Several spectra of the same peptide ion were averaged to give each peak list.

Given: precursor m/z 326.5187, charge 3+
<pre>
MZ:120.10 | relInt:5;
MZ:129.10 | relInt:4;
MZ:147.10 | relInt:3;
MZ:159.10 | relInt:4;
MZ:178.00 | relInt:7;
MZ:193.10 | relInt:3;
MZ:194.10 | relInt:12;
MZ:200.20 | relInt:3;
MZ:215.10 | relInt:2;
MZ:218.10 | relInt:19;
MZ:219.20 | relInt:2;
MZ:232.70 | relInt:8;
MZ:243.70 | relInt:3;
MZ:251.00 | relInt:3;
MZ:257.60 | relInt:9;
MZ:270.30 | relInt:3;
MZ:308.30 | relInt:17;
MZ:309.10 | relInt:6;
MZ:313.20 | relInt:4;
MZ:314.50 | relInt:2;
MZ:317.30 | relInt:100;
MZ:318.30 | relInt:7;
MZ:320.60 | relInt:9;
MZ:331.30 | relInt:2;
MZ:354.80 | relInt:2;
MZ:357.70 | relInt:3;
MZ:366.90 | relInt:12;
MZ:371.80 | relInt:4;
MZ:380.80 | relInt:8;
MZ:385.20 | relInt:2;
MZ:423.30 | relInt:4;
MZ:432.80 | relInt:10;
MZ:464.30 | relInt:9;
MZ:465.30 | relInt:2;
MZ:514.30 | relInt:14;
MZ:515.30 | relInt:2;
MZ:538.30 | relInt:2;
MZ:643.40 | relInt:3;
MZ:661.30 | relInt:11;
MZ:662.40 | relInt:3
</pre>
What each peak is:
y1: 147.10
y2: 218.10
y3: 317.30
y3²⁺: 159.10
y4: 464.30
y4²⁺: 232.70
y6²⁺: 354.80
y7²⁺: 432.80
b2: 270.30
b3: 385.20
b3²⁺: 193.10
b4: 514.30
b4²⁺: 257.60
b5: 661.30
b5²⁺: 331.30
b6²⁺: 380.80
y1-H2O: 129.10
prec-H2O³⁺: 320.60
imm. F: 120.10
y4+i: 465.30
b4+i: 515.30
b5+i: 662.40
First choice: IRDEFVAK [0.99]
Modifications: none; Theoretical neutral mass: 976.5342 Da; Backbone bonds with an ion: 7 of 7; Protein: DNA-directed RNA polymerase I subunit rpa1 (rpa1, P15398); Taxon: Schizosaccharomyces pombe

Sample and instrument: Taxon: Schizosaccharomyces pombe. The spectra were recorded with CID fragmentation. Fragment masses are of low resolution, good to about 0.5 m/z.